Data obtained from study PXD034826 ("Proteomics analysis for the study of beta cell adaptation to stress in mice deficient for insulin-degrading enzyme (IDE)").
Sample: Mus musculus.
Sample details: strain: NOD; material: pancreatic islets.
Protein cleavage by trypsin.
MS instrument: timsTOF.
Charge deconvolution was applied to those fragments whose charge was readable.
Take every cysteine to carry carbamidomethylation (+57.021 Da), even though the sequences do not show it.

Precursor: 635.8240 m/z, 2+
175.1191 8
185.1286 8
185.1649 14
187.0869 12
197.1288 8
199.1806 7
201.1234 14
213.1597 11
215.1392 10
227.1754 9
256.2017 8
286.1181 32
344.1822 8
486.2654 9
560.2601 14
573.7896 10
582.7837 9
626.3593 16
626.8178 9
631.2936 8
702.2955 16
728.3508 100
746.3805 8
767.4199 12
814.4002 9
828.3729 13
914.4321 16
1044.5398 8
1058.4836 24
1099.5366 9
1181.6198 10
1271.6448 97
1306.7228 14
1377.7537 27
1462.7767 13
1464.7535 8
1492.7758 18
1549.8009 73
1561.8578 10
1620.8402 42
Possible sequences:
* VLGSWPAPCQR, 0.99
Modified residues: only the fixed ones
Elemental formula: C56H87N17O15S
Monoisotopic mass: 1269.6288 Da
Mass error: +3.6 ppm
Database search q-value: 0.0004
Protein: Endoplasmic reticulum oxidoreductase 1 beta (Ero1b, A0A1Y7VNF4)
Protein positions: 470-480
Taxon: Mus musculus
Residues whose order the peaks leave open: V1-L2, G3-S4, P8-Q10
Annotated peaks:
175.1191 8 y1
185.1286 8 unknown
185.1649 14 a2
187.0869 12 unknown
197.1288 8 unknown
199.1806 7 unknown
201.1234 14 unknown
213.1597 11 b2
215.1392 10 unknown
227.1754 9 unknown
256.2017 8 unknown
286.1181 32 unknown
344.1822 8 unknown
486.2654 9 unknown
560.2601 14 y4
573.7896 10 unknown
582.7837 9 unknown
626.3593 16 unknown
626.8178 9 prec-H2O^2+
631.2936 8 y5
702.2955 16 unknown
728.3508 100 y6
746.3805 8 unknown
767.4199 12 unknown
814.4002 9 unknown
828.3729 13 unknown
914.4321 16 y7
1044.5398 8 unknown
1058.4836 24 y9
1099.5366 9 unknown
1181.6198 10 unknown
1271.6448 97 unknown
1306.7228 14 unknown
1377.7537 27 unknown
1462.7767 13 unknown
1464.7535 8 unknown
1492.7758 18 unknown
1549.8009 73 unknown
1561.8578 10 unknown
1620.8402 42 unknown